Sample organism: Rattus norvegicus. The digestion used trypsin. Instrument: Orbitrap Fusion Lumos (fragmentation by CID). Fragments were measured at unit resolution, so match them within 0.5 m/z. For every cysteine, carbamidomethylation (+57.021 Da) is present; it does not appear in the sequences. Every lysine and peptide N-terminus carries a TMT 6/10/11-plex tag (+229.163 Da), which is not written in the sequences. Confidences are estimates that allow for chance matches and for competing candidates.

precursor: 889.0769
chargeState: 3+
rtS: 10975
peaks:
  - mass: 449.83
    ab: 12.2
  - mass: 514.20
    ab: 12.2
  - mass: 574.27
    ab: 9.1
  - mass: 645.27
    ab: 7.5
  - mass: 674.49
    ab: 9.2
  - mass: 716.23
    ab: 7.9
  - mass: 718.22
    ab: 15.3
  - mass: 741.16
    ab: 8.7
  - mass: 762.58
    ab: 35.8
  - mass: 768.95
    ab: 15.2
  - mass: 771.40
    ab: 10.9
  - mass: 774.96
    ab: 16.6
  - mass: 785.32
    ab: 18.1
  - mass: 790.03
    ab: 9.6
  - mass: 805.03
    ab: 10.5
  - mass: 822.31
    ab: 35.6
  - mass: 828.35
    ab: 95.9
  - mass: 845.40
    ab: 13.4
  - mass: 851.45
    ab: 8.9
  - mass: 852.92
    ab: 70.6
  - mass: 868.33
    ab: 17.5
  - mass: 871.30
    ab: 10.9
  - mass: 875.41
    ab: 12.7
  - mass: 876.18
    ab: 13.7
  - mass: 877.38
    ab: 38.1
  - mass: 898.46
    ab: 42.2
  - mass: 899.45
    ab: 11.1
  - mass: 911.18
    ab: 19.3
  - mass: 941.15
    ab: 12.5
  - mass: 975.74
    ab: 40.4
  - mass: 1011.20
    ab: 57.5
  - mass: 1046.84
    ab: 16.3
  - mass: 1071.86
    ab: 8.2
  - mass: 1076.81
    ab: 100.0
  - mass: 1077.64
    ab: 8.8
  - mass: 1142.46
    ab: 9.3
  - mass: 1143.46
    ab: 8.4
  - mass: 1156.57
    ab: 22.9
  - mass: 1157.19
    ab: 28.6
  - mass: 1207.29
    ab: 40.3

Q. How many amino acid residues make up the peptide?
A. It has 21 residues.

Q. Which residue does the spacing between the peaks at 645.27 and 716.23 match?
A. The step is 70.96; alanine (A) has residue mass 71.04 and matches it.

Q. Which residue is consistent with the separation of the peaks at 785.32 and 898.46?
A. Difference 113.14, in line with leucine or isoleucine (L/I) (residue mass 113.08).

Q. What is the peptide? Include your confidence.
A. DDNPNLPPFQRPEAEAMCTSF [very high]

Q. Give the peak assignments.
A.
514.20  y4
574.27  b3
645.27  y5
716.23  y6
762.58  b11(2+)
785.32  b5
845.40  y7
875.41  b13(2+) or y15-H2O(2+)
898.46  b6
899.45  b6 isotope
911.18  b14(2+)
941.15  y16(2+)
975.74  b15(2+)
1011.20  b16(2+)
1046.84  y18(2+)
1076.81  b17(2+)
1142.46  y10
1143.46  y10 isotope
1156.57  b18(2+)
1207.29  b19(2+)

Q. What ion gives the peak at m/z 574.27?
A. The signal at m/z 574.27 corresponds to b3, namely the first 3 residues (DDN), charge 1+.

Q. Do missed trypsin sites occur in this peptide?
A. The peptide contains none.

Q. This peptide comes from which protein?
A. Albumin (Alb, P02770), residues 131 to 151.